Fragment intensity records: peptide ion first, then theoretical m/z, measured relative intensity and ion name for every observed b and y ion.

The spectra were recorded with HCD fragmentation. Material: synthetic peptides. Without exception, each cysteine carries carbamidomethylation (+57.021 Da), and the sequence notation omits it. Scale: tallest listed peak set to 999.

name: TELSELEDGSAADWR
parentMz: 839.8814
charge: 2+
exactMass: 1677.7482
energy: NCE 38
peak_mz: [175.119, 231.098, 344.182, 361.198, 431.214, 476.225, 547.262, 560.256, 618.299, 705.331, 762.353, 877.380, 1006.422, 1119.506, 1248.549, 1335.581, 1448.665]
I: [120, 529, 120, 999, 30, 30, 20, 20, 30, 30, 310, 150, 150, 110, 30, 70, 10]
ann: ["y1", "b2", "b3", "y2", "b4", "y3", "y4", "b5", "y5", "y6", "y7", "y8", "y9", "y10", "y11", "y12", "y13"]

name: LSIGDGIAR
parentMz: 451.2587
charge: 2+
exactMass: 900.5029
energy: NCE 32
peak_mz: [175.119, 201.123, 246.156, 351.201, 416.262, 531.289, 543.277, 588.310, 701.394, 788.426]
I: [50, 170, 30, 10, 270, 100, 60, 639, 360, 999]
ann: ["y1", "b2", "y2", "y7^2+", "y4", "y5", "b6", "y6", "y7", "y8"]

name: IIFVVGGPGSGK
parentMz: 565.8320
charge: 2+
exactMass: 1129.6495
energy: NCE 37
peak_mz: [147.113, 204.134, 227.175, 291.166, 329.680, 348.188, 374.244, 445.241, 473.312, 502.262, 559.283, 658.352, 757.420, 904.489, 1017.573]
I: [30, 90, 799, 140, 20, 30, 280, 589, 40, 380, 999, 899, 270, 480, 30]
ann: ["y1", "y2", "b2", "y3", "y8^2+", "y4", "b3", "y5", "b4", "y6", "y7", "y8", "y9", "y10", "y11"]

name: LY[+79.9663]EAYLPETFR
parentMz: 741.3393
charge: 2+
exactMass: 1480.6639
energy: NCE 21
peak_mz: [175.119, 322.187, 357.121, 423.235, 486.164, 552.278, 557.201, 649.330, 684.797, 720.264, 762.414, 833.348, 925.478, 996.515, 1125.557, 1368.587]
I: [20, 10, 200, 20, 150, 20, 270, 999, 10, 370, 470, 460, 230, 120, 170, 10]
ann: ["y1", "y2", "b2", "y3", "b3", "y4", "b4", "y5", "y10^2+", "b5", "y6", "b6", "y7", "y8", "y9", "y10"]

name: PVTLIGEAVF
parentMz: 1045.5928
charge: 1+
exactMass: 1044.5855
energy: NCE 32
peak_mz: [197.128, 265.155, 298.176, 411.260, 524.344, 581.366, 710.408, 781.445, 880.514]
I: [210, 40, 729, 999, 350, 120, 250, 430, 120]
ann: ["b2", "y2", "b3", "b4", "b5", "b6", "b7", "b8", "b9"]

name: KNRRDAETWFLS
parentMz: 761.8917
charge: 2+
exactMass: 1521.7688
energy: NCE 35
peak_mz: [219.134, 371.209, 399.246, 435.731, 486.254, 552.282, 555.347, 562.772, 579.294, 640.823, 652.828, 653.329, 670.374, 697.844, 709.370, 741.411, 853.409, 870.454, 971.502, 1124.537, 1157.581, 1304.649]
I: [170, 30, 70, 370, 250, 10, 70, 10, 579, 30, 999, 400, 120, 50, 460, 40, 130, 50, 30, 40, 20, 20]
ann: ["y2", "b6^2+", "b3", "b7^2+", "b8^2+", "y4", "b4", "y9^2+", "b9^2+", "y10^2+", "b10^2+", "y5", "b5", "y11^2+", "b11^2+", "b6", "y7", "b7", "b8", "y9", "b9", "b10"]

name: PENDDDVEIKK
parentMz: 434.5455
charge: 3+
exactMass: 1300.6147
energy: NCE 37
peak_mz: [147.113, 194.650, 227.103, 275.208, 308.705, 341.146, 388.292, 456.173, 517.334, 571.199, 616.403, 686.226, 731.430, 846.457, 961.484]
I: [529, 40, 739, 999, 70, 460, 440, 909, 699, 709, 170, 939, 80, 50, 60]
ann: ["y1", "y3^2+", "b2", "y2", "y5^2+", "b3", "y3", "b4", "y4", "b5", "y5", "b6", "y6", "y7", "y8"]